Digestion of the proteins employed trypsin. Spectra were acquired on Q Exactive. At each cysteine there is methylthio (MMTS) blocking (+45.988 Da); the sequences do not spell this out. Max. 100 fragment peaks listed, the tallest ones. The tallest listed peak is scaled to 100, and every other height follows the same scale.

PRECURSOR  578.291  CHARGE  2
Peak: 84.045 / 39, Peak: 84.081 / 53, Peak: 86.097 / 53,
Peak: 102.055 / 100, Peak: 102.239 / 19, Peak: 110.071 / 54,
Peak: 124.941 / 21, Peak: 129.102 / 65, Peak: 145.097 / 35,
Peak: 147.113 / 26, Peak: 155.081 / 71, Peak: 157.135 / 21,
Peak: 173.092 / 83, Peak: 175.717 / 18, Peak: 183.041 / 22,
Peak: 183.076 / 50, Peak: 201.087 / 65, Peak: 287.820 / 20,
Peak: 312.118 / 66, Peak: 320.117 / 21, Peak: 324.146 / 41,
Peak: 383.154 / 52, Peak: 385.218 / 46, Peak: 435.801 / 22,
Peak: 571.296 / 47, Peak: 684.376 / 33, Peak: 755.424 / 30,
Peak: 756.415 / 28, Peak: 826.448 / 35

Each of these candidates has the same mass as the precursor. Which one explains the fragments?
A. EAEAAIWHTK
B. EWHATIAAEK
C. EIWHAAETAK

A, EAEAAIWHTK. Number of matched b and y ions: 7 for A, 1 for B and 1 for C.

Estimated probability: 90%
Explained peaks: {"102.06": "a1", "173.09": "a2", "312.12": "b3-H2O", "129.10": "y1-H2O", "201.09": "b2", "110.07": "imm(H)", "86.10": "imm(L/I)", "84.08": "imm(K-NH3)", "383.15": "b4-H2O", "183.08": "b2-H2O", "571.30": "y4", "385.22": "y3", "324.15": "WH internal", "84.05": "imm(E-H2O)", "826.45": "y7", "684.38": "y5", "755.42": "y6", "147.11": "y1"}